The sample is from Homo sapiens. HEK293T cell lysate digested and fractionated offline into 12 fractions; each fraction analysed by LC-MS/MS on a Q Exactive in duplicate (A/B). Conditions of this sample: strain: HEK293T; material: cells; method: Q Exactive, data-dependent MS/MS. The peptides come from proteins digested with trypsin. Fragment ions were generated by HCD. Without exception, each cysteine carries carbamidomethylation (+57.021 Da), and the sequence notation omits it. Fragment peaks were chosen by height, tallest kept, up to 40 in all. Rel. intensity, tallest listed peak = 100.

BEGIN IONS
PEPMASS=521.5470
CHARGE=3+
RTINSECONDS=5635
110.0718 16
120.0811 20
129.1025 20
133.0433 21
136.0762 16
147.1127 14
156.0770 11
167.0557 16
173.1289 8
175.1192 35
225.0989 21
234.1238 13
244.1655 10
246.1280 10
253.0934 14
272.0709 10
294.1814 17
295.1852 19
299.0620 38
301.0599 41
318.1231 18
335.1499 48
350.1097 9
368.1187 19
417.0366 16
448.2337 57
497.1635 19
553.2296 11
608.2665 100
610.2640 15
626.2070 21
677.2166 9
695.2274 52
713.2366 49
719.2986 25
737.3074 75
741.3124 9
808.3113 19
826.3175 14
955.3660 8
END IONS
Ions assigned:
175.1192	y1
335.1499	y2
448.2337	y3
608.2665	y4
737.3074	y5
253.0934	b2
368.1187	b3
497.1635	b4
626.2070	b5
713.2366	b6
826.3175	b7
955.3660	b8
318.1231	y2-NH3
719.2986	y5-H2O
350.1097	b3-H2O
695.2274	b6-H2O
808.3113	b7-H2O
225.0989	a2
110.0718	imm(H)
133.0433	imm(C(cam))
Matches:
- N(deam)HDEESLECLCR - 99%
Modifications: deamidation on N1; Molecular formula: C60H95N19O26S2; Monoisotopic mass: 1561.6137 Da; Share of listed intensity explained: 67%; Bonds covered: 10 of 11